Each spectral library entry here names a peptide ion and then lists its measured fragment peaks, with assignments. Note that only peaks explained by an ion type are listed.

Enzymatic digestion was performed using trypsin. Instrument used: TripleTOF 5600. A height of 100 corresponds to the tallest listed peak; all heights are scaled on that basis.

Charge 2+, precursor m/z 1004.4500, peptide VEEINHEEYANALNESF
244.094 / 5 [int(NE)]
313.112 / 2 [int(NES-H2O)]
331.124 / 3 [int(NES)]
357.176 / 1 [int(EIN)]
358.162 / 1 [b3]
382.163 / 2 [y3]
478.195 / 2 [y4-H2O]
496.200 / 6 [y4]
609.287 / 4 [y5]
664.795 / 2 [b11^2+]
680.328 / 3 [y6]
700.312 / 4 [b12^2+]
722.350 / 2 [b6]
756.864 / 1 [b13^2+]
776.355 / 1 [y7-H2O]
777.341 / 1 [y7-NH3]
794.367 / 3 [y7]
813.862 / 2 [b14^2+]
851.374 / 3 [b7]
912.909 / 3 [b16-H2O^2+]
913.388 / 2 [b16-NH3^2+]
980.426 / 7 [b8]
995.461 / 5 [precursor-H2O^2+]
995.942 / 6 [precursor-NH3^2+]
1115.501 / 1 [a9]
1143.503 / 9 [b9]
1214.524 / 10 [b10]
1328.567 / 8 [b11]
1399.609 / 13 [b12]
1512.701 / 16 [b13]
1626.727 / 6 [b14]
1755.778 / 10 [b15]
1842.817 / 5 [b16]
2007.897 / 100 [precursor]
Confidence: 99%